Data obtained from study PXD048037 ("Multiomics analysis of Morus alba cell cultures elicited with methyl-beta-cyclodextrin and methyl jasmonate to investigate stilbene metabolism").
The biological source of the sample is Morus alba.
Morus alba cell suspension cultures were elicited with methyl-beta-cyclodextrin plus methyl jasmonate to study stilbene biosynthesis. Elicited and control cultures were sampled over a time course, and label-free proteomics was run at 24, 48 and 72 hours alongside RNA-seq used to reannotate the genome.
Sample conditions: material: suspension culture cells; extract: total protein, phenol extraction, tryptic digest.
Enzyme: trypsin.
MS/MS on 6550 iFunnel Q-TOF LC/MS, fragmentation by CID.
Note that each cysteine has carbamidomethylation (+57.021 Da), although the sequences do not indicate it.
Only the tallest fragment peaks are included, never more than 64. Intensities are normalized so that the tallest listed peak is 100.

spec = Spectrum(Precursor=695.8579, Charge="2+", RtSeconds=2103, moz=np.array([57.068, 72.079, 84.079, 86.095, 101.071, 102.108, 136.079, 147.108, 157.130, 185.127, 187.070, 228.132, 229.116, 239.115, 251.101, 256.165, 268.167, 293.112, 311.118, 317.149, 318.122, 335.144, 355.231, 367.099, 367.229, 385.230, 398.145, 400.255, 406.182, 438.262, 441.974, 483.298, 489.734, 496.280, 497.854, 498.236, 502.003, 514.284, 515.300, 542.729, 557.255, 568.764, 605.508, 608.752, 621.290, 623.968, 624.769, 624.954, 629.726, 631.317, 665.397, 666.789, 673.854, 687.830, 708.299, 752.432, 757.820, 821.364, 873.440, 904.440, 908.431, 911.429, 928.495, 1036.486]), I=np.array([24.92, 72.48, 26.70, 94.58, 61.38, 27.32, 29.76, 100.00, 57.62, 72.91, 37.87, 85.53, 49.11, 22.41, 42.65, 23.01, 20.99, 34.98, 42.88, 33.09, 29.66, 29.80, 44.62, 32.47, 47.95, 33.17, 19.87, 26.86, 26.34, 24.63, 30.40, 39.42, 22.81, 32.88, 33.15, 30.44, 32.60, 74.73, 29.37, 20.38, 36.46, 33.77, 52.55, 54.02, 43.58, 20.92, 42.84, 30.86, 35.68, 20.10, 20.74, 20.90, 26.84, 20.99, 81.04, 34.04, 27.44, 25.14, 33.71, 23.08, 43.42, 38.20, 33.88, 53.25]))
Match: IAAVQSLSGTGACR - 99%
Modifications: only the fixed ones | Molecular formula: C56H99N19O20S | Share of listed intensity explained: 33% | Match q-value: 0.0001 | Observed mass: 1389.701 Da
Peak identities:
335.144	y2
406.182	y3
708.299	y7
908.431	y9
1036.486	y10
185.127	b2
256.165	b3
355.231	b4
483.298	b5
928.495	b10
318.122	y2-NH3
665.397	b7-H2O
752.432	b8-H2O
157.130	a2
72.079	Imm-V
86.095	Imm-L/I
101.071	Imm-Q